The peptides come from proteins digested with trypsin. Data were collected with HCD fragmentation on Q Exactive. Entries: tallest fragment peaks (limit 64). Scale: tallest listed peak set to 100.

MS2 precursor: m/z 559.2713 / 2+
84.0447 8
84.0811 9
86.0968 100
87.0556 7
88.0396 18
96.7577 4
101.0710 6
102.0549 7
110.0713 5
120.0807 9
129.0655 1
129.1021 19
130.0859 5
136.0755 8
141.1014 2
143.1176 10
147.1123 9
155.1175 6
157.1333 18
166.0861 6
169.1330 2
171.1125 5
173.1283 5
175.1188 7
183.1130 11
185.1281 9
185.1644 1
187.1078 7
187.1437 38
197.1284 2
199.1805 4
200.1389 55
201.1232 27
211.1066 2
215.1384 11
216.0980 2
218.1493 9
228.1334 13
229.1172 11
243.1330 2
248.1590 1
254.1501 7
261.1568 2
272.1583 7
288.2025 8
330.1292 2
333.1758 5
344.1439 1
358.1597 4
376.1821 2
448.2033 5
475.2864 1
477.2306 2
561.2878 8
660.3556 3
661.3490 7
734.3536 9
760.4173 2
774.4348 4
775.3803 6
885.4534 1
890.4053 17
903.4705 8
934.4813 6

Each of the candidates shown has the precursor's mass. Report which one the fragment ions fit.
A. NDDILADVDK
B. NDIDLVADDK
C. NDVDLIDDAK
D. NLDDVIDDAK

The answer is D, NLDDVIDDAK. Series b and y, matched ions: 2 for A, 4 for B, 5 for C and 9 for D.

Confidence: firm
Peak annotations:
86.0968  imm(L/I)
200.1389  a2
201.1232  y2-NH3
129.1021  y1-H2O
88.0396  imm(D)
890.4053  y8
228.1334  b2
229.1172  internal-LD
218.1493  y2
84.0811  imm(K-NH3)
147.1123  y1
561.2878  y5
87.0556  a1
775.3803  y7
130.0859  y1-NH3
333.1758  y3
448.2033  y4
660.3556  y6
330.1292  internal-DDV
211.1066  b2-NH3
344.1439  internal-LDD